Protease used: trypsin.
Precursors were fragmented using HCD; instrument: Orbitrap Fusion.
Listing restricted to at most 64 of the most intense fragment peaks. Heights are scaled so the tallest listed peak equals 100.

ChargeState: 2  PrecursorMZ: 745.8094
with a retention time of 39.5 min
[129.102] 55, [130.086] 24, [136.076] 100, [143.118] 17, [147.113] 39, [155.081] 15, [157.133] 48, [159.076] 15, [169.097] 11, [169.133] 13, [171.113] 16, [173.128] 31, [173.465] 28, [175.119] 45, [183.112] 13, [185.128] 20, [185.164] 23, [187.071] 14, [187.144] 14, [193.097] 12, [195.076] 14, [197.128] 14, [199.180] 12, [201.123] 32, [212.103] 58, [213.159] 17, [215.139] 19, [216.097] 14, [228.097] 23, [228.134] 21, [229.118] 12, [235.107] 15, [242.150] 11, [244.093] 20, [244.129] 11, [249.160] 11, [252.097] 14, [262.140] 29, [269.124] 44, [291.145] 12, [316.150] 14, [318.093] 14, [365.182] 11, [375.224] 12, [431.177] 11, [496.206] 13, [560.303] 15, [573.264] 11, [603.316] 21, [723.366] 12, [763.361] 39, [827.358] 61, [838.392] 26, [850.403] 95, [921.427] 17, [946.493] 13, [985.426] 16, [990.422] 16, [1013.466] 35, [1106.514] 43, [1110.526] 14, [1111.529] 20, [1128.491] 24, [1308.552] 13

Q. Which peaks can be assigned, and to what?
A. 147.113 = y1 +K, 262.140 = y2 +D, 375.224 = y3 +I, 560.303 = y5 +AN, 723.366 = y6 +Y, 838.392 = y7 +D, 985.426 = y8 +M[+15.9949], 244.093 = b3 +GDA, 129.102 = y1-H2O, 130.086 = y1-NH3, 244.129 = y2-H2O, 921.427 = y8-CH4SO, 216.097 = a3, 136.076 = imm Y

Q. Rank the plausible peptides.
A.
  GDADFM[+15.9949]DYANIDK (99%)

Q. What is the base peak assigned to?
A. m/z 136.076 is imm Y: the immonium ion of tyrosine.

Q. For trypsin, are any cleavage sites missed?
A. There are none.

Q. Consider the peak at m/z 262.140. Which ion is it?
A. m/z 262.140 is assigned as y2, that is, the last 2 residues (DK), charge 1+.

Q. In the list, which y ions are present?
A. y1, y2, y3, y5, y6, y7 and y8.